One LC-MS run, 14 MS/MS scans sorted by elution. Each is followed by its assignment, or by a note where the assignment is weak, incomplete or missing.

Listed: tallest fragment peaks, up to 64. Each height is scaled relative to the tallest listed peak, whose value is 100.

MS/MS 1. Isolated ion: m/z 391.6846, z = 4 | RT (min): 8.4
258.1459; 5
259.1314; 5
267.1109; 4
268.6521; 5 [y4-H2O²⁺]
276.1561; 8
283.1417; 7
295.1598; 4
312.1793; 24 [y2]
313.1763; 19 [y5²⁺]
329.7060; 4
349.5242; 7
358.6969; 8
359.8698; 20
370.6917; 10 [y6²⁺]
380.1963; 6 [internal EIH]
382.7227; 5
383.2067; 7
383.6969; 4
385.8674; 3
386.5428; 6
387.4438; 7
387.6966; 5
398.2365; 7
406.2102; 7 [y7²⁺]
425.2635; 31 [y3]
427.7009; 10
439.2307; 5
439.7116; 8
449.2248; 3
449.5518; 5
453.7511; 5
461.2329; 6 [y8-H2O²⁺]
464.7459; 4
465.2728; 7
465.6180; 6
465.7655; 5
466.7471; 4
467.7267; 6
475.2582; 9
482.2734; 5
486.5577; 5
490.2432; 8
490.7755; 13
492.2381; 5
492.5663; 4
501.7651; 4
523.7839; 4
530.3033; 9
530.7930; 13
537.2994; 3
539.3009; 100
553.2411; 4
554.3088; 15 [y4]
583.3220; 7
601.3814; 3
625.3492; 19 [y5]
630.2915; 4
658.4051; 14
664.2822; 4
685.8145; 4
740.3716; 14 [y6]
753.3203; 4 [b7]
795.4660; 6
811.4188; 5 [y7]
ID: AEEHGTQADAEIHR - fairly high, 90%
Chemical formula: C63H98N22O25
Stretches of unproven order: A1-Q7, H13-R14

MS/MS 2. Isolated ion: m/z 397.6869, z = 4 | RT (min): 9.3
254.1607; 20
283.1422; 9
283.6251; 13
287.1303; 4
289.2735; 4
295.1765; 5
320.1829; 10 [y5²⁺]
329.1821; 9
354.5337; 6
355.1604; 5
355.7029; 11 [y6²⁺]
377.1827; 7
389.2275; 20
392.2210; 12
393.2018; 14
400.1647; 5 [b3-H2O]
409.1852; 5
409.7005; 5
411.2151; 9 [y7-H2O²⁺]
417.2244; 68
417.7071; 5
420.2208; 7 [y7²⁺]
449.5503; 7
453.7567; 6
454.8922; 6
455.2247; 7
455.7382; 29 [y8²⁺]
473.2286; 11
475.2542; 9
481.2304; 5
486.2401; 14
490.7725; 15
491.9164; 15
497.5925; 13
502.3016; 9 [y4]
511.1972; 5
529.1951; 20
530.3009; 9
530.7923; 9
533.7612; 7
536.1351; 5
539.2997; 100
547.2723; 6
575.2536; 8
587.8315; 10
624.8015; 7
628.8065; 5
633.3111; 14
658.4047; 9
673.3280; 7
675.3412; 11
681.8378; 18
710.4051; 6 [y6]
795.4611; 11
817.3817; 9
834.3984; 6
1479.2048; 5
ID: EC(+57.02)KEMAEAHLNQK - fairly high, 90%
Chemical formula: C64H106N20O23S2
Stretches of unproven order: E1-M5, L10-K13

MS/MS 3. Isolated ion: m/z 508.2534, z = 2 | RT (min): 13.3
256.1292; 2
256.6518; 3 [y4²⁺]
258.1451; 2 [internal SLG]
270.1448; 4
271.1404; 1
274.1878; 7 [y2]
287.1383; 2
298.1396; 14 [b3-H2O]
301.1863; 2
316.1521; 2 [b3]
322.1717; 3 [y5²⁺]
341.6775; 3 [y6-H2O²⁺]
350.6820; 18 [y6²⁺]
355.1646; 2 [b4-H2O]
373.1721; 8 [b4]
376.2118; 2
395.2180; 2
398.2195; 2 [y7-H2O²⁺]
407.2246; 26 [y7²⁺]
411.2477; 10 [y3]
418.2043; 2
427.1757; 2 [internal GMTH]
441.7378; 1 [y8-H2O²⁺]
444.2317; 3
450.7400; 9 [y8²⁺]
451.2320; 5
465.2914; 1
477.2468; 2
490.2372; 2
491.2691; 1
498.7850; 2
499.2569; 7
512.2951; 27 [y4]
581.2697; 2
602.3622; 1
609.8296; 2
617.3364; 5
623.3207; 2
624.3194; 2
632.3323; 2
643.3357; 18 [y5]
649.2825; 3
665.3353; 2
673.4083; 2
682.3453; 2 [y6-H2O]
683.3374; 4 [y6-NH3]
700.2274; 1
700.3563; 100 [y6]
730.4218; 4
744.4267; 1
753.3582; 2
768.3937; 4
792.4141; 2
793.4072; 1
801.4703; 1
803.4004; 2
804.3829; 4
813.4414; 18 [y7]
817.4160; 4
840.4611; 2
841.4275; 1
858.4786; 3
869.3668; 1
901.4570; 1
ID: DSLGMTHVR - high, 99%
Chemical formula: C41H70N14O14S
Stretches of unproven order: V8-R9

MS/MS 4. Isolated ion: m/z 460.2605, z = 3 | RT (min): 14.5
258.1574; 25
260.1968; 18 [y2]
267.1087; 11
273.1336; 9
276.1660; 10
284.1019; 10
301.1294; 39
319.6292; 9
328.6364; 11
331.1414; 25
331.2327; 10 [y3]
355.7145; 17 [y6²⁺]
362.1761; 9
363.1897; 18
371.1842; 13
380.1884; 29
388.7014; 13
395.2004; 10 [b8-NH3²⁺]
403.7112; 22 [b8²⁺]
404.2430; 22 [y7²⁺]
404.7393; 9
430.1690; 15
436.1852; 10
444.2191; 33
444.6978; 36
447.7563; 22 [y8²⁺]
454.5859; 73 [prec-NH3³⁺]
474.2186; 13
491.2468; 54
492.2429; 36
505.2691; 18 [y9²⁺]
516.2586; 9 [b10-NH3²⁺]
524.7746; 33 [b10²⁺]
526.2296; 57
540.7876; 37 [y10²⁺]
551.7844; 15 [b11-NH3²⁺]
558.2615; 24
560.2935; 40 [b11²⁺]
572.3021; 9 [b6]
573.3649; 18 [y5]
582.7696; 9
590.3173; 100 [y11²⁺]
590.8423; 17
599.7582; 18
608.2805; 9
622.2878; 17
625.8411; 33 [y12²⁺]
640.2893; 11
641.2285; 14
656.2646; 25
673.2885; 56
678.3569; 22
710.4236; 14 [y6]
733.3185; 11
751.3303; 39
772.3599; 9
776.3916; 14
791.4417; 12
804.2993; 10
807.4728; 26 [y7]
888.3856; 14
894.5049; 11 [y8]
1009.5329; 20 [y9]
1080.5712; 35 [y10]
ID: KAVADSPHLEALK - high, 99%
Chemical formula: C61H103N17O19
Stretches of unproven order: L9-E10, L12-K13
Likely also present: TREGNDLYHEMQDTK/4 at m/z 459.96, with 258.16 is b2 | 363.19 is y3 | 444.22 is b4 | 491.25 is y4 | 558.26 is b5 | 622.29 is y5 | 673.29 is b6 | 751.33 is y6 | 888.39 is y7

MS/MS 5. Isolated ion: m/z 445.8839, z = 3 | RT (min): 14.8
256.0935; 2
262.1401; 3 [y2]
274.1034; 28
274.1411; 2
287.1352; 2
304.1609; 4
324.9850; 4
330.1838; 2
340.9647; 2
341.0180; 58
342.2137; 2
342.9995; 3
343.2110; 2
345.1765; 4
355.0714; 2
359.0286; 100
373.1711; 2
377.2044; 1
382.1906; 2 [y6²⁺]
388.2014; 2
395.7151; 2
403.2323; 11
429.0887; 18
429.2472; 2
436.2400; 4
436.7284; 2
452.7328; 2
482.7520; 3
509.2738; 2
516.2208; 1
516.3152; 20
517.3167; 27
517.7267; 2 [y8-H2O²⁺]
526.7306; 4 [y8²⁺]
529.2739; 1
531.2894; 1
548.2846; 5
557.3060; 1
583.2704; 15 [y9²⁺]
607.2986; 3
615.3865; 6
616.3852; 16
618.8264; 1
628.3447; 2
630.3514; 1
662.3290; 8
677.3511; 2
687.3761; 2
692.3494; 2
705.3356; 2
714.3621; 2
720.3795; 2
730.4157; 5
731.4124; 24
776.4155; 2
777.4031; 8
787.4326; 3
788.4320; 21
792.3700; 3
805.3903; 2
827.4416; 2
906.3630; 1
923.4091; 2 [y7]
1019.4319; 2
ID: AVLEC(+57.02)DRVMDK - fairly high, 90%
Chemical formula: C54H94N16O19S2
Stretches of unproven order: A1-V2, D6-M9, D10-K11
Likely also present: TGDVLVER/2 at m/z 444.74, with 274.10 is b3 | 304.16 is y2 | 373.17 is b4 | 403.23 is y3 | 516.32 is y4 | 615.39 is y5 | 730.42 is y6 | 787.43 is y7

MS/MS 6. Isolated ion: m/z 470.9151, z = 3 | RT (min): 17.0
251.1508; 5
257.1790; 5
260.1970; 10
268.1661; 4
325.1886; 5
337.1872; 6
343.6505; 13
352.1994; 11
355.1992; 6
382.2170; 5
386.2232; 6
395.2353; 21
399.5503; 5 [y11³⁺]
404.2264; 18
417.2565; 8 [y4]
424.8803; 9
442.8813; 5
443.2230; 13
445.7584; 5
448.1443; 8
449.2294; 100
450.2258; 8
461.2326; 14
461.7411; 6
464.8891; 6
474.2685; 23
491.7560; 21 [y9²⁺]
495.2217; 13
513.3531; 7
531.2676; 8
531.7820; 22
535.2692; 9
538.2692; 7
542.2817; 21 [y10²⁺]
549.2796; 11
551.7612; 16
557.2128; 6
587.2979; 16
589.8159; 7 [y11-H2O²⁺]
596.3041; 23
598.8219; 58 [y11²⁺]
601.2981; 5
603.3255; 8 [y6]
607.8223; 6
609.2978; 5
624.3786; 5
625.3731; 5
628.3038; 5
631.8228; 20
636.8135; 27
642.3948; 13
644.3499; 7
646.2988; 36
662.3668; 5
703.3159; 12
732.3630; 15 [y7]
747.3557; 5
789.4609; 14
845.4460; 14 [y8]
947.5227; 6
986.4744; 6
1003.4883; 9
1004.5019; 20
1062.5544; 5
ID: DVLTHLEADGGRK - high, 99%
Chemical formula: C59H99N19O21
Stretches of unproven order: D1-V2, A8-D9, G10-K13
Likely also present: M(+15.99)AEDGTFERLPK/3 at m/z 470.56, with 513.35 is y4 | 642.39 is y5 | 789.46 is y6 | 1062.55 is y9

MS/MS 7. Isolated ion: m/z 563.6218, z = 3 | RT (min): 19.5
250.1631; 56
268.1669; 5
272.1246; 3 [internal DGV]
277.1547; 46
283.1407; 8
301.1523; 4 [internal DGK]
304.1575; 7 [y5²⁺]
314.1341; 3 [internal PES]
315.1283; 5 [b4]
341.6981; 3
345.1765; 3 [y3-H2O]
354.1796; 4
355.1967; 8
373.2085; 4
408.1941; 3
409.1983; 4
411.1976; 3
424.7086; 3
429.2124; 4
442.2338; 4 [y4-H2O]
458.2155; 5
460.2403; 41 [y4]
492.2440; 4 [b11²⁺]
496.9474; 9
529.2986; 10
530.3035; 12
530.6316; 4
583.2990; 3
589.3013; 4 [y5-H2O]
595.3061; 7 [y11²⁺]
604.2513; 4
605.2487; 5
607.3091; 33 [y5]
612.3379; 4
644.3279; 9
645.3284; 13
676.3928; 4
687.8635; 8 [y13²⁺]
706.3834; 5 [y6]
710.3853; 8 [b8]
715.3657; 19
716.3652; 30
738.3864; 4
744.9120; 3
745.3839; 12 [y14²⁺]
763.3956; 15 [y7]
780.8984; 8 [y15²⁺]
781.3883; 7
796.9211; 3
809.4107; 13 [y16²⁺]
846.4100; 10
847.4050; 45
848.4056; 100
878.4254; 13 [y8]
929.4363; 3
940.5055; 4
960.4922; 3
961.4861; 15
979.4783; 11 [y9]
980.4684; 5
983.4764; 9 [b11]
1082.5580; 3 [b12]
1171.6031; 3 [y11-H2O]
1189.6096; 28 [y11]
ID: AGADGKPITDGVFPESK - high, 99%
Chemical formula: C74H117N19O26
Stretches of unproven order: G5-K6, P7-I8, P14-K17

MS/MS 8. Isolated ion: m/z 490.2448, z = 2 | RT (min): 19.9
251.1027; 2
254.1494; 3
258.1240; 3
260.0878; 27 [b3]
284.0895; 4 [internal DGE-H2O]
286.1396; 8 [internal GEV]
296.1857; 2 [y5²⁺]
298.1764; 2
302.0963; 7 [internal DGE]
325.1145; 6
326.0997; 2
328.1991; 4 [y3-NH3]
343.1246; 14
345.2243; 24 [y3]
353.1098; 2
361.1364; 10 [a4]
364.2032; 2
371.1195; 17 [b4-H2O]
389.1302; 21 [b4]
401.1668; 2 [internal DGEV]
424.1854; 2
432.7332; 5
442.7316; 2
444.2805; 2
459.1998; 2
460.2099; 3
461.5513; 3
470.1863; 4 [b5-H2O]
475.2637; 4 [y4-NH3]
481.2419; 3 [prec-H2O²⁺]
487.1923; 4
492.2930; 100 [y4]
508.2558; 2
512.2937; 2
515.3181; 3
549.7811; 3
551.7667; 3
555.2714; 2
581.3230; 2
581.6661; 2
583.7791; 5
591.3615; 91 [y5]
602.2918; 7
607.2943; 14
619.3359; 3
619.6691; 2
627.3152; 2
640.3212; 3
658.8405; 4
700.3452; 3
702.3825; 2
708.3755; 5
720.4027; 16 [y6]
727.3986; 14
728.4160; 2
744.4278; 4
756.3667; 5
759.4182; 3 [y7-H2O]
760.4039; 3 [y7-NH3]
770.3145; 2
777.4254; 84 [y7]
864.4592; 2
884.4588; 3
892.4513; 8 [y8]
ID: SDGEVFLGR - high, 99%
Chemical formula: C42H66N12O15
Stretches of unproven order: L7-R9
Likely also present: AWDYAHPDAPLSK/3 at m/z 490.90, with 258.12 is b2 | 444.28 is y4 | 515.32 is y5 | 727.40 is y7 | 864.46 is y8

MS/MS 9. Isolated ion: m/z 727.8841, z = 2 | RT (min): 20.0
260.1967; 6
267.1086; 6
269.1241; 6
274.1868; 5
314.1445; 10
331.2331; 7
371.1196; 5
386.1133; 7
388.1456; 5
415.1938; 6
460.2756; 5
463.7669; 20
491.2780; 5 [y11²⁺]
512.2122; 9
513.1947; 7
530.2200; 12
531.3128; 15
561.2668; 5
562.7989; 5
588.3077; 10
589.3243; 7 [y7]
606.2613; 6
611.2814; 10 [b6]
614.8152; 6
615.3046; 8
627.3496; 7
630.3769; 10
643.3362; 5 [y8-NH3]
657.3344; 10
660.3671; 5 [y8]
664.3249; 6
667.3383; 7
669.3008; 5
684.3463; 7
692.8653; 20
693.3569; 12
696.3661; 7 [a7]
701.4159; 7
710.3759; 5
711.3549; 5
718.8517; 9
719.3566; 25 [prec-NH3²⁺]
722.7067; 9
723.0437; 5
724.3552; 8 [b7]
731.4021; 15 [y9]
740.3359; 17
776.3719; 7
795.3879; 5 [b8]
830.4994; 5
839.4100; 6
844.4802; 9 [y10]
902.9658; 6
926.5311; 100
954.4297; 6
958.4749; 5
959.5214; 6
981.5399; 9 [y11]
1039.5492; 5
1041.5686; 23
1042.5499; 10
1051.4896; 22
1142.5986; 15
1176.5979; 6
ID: SSLDAHLAAGLGSAGK - fairly high, 90%
Chemical formula: C61H103N19O22
Stretches of unproven order: S1-A5, G10-K16

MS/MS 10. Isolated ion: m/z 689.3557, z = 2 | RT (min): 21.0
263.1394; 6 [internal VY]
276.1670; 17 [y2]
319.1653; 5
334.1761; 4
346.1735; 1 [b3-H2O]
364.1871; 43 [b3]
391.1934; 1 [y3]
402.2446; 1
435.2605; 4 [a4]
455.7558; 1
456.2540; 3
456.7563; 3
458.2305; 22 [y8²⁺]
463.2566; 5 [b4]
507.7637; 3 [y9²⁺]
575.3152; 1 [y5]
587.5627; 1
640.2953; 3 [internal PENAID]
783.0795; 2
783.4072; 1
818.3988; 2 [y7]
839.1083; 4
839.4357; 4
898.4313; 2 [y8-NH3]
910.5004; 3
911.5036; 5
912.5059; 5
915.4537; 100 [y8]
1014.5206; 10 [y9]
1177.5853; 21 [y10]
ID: TVYVPENAIDTR - high, 99%
Chemical formula: C60H96N16O21
Stretches of unproven order: T1-V2, E6-N7, A8-I9, T11-R12

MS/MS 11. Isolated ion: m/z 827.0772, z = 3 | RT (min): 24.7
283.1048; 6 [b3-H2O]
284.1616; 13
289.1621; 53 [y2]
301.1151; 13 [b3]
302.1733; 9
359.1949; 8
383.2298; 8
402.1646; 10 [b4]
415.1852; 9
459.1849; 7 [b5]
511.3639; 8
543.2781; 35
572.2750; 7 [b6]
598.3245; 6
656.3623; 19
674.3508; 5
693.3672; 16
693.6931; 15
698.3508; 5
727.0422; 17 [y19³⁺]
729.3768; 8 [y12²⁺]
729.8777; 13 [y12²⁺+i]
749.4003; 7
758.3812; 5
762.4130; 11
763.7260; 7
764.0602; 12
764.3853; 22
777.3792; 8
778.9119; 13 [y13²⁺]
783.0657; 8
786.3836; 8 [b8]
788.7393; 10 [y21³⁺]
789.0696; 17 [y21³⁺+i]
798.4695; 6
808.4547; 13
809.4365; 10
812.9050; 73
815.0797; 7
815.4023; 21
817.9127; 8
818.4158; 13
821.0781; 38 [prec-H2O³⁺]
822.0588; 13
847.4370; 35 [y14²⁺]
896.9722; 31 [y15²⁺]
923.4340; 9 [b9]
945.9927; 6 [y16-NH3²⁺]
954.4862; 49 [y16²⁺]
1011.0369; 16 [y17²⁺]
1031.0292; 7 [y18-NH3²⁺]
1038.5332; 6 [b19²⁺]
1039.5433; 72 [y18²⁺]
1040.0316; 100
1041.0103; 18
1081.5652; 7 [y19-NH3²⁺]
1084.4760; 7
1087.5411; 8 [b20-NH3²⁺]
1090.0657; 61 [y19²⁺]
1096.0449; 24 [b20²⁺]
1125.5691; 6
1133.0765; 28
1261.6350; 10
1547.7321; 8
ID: DGQTGLDVHVLQGERELVEDNR - fairly high, 90%
Chemical formula: C102H167N33O39
Stretches of unproven order: G2-Q3, L11-E19, N21-R22

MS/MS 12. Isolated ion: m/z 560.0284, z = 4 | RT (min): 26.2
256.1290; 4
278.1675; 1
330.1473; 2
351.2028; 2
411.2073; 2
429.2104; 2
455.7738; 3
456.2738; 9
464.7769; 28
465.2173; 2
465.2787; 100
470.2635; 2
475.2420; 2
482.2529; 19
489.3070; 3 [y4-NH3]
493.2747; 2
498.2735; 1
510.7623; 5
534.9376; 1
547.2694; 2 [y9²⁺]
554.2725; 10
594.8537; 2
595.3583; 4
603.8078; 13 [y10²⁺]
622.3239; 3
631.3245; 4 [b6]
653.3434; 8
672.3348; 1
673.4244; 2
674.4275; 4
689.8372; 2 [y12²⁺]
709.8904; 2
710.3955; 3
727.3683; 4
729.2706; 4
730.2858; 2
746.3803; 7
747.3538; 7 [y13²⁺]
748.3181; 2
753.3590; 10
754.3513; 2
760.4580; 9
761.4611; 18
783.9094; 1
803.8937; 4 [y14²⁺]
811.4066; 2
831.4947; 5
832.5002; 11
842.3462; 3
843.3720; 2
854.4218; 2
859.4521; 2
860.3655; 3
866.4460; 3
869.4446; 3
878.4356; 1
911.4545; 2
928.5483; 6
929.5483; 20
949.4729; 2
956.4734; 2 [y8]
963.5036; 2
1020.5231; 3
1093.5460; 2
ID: VKGQSMIDDGIHDGDYLFVK - fairly high, 90%
Chemical formula: C99H153N25O32S
Stretches of unproven order: V1-M6, D9-G10, D13-K20
Likely also present: GMPASLASALAK/2 at m/z 558.81, with 673.42 is y7 | 760.46 is y8 | 831.49 is y9 | 928.55 is y10

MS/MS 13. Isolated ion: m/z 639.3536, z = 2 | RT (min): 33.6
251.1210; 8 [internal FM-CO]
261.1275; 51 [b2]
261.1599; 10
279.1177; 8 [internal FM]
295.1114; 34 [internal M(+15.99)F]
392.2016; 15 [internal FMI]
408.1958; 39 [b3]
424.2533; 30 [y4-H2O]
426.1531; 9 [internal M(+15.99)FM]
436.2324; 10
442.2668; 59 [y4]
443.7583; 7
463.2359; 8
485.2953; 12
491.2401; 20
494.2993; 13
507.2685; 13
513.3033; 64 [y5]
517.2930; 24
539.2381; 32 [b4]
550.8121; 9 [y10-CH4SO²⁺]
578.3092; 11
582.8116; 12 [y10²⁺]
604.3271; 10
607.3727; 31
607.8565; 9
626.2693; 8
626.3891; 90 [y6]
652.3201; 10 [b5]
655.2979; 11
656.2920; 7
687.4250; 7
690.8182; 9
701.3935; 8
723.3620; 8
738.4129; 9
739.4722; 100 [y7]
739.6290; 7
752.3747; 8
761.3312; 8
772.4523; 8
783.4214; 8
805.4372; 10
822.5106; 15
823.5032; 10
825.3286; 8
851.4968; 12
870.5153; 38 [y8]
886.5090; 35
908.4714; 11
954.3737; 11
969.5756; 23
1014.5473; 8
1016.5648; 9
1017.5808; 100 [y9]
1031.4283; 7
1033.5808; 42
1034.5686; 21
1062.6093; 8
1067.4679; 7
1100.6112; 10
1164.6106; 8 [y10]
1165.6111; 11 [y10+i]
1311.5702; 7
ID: LM(+15.99)FMILAPTPK - medium, 65% / LMFM(+15.99)ILAPTPK - very low, 35%
Positional isomers that this scan does not fully resolve.

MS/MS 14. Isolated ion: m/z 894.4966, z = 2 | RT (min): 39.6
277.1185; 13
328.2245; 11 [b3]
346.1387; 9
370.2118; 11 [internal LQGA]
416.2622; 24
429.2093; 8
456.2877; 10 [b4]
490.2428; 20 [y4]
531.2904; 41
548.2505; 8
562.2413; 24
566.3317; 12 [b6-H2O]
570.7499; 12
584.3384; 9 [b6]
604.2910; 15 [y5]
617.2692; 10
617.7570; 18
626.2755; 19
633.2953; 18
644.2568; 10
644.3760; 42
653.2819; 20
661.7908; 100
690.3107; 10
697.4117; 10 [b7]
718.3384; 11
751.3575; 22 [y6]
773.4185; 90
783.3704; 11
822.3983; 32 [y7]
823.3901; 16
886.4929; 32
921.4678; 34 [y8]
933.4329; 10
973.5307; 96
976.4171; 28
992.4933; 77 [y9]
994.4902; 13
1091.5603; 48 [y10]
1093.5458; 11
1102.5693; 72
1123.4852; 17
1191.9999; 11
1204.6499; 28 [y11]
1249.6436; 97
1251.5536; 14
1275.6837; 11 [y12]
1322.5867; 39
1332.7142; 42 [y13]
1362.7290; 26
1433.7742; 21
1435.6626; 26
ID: TLLQGALVAVAFNPMSR - high, 99%
Chemical formula: C80H134N22O22S
Stretches of unproven order: T1-L3, P14-R17

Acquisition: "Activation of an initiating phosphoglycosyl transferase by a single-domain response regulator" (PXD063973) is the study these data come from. The sample was prepared from Myxococcus xanthus DK 1622. Recorded for this sample: strain: DK1622 background; material: cells. The enzyme used for digestion was trypsin. MS/MS on Orbitrap Exploris 480, fragmentation by HCD.